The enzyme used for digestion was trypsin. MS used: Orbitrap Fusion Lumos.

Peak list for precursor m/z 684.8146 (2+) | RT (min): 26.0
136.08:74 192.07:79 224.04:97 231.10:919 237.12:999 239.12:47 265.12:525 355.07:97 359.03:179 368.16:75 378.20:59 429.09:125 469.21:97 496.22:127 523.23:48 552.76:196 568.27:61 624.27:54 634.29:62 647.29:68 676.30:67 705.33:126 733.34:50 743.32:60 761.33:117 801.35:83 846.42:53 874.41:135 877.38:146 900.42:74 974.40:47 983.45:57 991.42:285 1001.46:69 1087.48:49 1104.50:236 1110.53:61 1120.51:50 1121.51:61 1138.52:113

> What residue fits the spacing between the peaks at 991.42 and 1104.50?
Observed difference: 113.08. Matching residue: leucine or isoleucine (L/I). Residue mass: 113.08.

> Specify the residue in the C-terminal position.
D, aspartate.

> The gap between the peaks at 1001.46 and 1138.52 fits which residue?
Gap: 137.06 | Match: histidine (H) | Residue mass: 137.06

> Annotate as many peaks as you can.
136.08: imm Y
231.10: y2+
237.12: a2+
239.12: TH internal
265.12: b2+
368.16: y3+
378.20: b3+
469.21: y4+
496.22: y9++
552.76: y10++
568.27: y5+
634.29: y11++
676.30: precursor-NH3++
705.33: y6+
801.35: b7+
877.38: y8+
900.42: b8+
974.40: y9-NH3+
983.45: b9-H2O+
991.42: y9+
1001.46: b9+
1087.48: y10-NH3+
1104.50: y10+
1110.53: a10+
1120.51: b10-H2O+
1121.51: b10-NH3+
1138.52: b10+

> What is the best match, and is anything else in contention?
TYLNGDHVTHPD
Certainty: 99%

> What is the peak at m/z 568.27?
The annotation at m/z 568.27 is y5+, which stands for the last 5 residues (VTHPD), charge 1+.

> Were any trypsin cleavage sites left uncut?
None.

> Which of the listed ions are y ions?
y2, y3, y4, y5, y6, y8, y9, y10 and y11.

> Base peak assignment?
m/z: 237.12 | Ion: a2+ | Description: the first 2 residues (TY), charge 1+, minus CO